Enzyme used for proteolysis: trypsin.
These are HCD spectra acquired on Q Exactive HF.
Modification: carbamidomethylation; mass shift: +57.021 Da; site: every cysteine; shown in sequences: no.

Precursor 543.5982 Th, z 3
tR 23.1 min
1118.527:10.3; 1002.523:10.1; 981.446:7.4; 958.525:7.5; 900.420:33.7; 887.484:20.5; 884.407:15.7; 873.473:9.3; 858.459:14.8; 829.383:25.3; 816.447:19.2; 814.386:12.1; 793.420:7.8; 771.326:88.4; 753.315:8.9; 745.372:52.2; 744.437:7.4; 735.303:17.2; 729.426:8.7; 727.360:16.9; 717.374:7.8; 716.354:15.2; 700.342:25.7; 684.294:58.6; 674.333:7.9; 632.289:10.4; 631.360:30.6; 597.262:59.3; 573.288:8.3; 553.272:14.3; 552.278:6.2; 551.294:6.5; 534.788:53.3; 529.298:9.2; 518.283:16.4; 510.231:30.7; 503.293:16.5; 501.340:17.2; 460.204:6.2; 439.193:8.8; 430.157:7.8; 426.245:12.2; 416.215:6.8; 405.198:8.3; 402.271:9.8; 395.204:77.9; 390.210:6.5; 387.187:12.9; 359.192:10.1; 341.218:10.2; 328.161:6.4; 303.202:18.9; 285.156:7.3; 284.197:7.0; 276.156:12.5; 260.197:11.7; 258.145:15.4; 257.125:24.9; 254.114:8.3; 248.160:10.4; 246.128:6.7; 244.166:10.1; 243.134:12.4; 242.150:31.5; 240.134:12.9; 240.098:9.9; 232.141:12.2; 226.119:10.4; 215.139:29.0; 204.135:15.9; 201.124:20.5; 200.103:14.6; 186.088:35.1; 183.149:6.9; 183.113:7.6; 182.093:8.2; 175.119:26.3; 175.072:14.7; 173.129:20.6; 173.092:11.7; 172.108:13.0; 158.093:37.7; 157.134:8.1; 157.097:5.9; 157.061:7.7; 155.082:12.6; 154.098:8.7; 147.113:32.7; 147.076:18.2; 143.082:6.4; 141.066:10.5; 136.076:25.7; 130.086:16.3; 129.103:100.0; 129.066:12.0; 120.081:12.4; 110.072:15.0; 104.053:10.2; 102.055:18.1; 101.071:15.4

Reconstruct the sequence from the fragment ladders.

With m/z 543.5982 and charge 3+, the precursor has a neutral mass of 1627.773 Da.

The y series is read from the C-terminus and starts from water plus a proton (19.018):
y1 175.119: +156.101 = R
y2 232.141: +57.022 = G
y3 395.204: +163.063 = Y
y4 510.231: +115.027 = D
y5 597.262: +87.031 = S
y6 684.294: +87.032 = S
y7 771.326: +87.032 = S
y8 884.407: +113.081 = L/I
What remains between the final y ion and the whole peptide (MH+)? 744.37 = an open gap

b ions, from the N-terminus, starting at a proton (1.007):
b2 201.124: +200.117 = a gap that may be L/I + S, or T + V (this step gives no order)
b(n) 573.288: +372.164 = a mass that would fit W + W
b(n) 674.333: +101.045 = T
b(n) 745.372: +71.039 = A
b(n) 858.459: +113.087 = L/I

Reading, N- to C-terminus: (200.117 Da)(372.164 Da)TALSSSDYGR (unresolved stretches are given as masses). L = Leu or Ile.

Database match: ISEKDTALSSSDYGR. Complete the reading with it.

200.117 Da is IS, whose residues add up to 200.116.
372.164 Da is EKD, whose residues add up to 372.164.
The peptide's calculated mass is 1627.769 Da.

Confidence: firm, 99%
Explained peaks:
y1 175.12
y2 232.14
y3 395.20
y4 510.23
y5 597.26
y6 684.29
y7 771.33
y8 884.41
b2 201.12
b5 573.29
b6 674.33
b7 745.37
b8 858.46
y1-NH3 158.09
y7-H2O 753.32
b2-H2O 183.11
b7-H2O 727.36
a2 173.13
a7 717.37
int. ALSS 359.19
int. KDTA 416.22
int. SEKD 460.20
immonium E 102.06
immonium Y 136.08